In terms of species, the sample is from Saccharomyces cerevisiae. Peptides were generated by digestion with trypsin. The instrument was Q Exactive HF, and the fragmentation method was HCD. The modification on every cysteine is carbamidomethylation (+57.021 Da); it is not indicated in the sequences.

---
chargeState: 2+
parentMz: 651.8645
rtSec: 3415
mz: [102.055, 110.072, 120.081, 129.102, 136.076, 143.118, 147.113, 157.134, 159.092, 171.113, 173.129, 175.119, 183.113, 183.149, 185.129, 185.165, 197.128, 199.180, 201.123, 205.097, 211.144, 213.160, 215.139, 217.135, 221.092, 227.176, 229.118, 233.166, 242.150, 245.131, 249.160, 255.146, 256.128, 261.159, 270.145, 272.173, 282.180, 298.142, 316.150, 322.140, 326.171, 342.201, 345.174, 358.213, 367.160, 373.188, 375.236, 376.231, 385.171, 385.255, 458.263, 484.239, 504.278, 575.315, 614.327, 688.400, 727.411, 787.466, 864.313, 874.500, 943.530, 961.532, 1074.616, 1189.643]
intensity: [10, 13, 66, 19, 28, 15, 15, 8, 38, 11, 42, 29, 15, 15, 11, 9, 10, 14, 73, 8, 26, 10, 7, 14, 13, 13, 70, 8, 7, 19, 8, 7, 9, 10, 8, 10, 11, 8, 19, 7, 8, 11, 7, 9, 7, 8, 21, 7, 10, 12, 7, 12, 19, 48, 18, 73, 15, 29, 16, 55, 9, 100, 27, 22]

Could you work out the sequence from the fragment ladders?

Precursor m/z 651.8645 at 2+ works out to 1301.714 Da neutral mass.

y ions: C-terminus first, starting mass water plus a proton (19.018):
y1 175.119: +156.101 = R
y3 375.236: +200.117 = a mass that would fit L/I + S, or T + V
y4 504.278: +129.042 = E
y5 575.315: +71.037 = A
y6 688.400: +113.085 = L/I
y7 787.466: +99.066 = V
y8 874.500: +87.034 = S
y9 961.532: +87.032 = S
y10 1074.616: +113.084 = L/I
y11 1189.643: +115.027 = D
Last y -> MH+ (whole peptide): 113.08 = L/I

Start at 1.007 (a proton) and follow the b series from the N-terminus:
b2 229.118: +228.111 = a mass that would fit D + L/I, or E + V, or M + P
b3 342.201: +113.083 = L/I

So far the sequence reads LDLSSVLAE[200.117 Da]R, with masses in place of the unread parts. Leu and Ile weigh the same, so both are written L.

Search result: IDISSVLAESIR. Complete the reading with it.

- SI: calculated 200.116, observed 200.117
The peptide's calculated mass is 1301.719 Da.

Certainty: secure, 99%
Fragment assignments: 102.055 is imm. E; 157.134 is internal LA-CO; 175.119 is y1+; 185.129 is internal LA; 185.165 is internal VL-CO; 201.123 is a2+; 213.160 is internal VL; 229.118 is b2+; 298.142 is internal DIS-H2O; 316.150 is internal DIS; 342.201 is b3+; 375.236 is y3+; 504.278 is y4+; 575.315 is y5+; 688.400 is y6+; 787.466 is y7+; 874.500 is y8+; 943.530 is y9-H2O+; 961.532 is y9+; 1074.616 is y10+; 1189.643 is y11+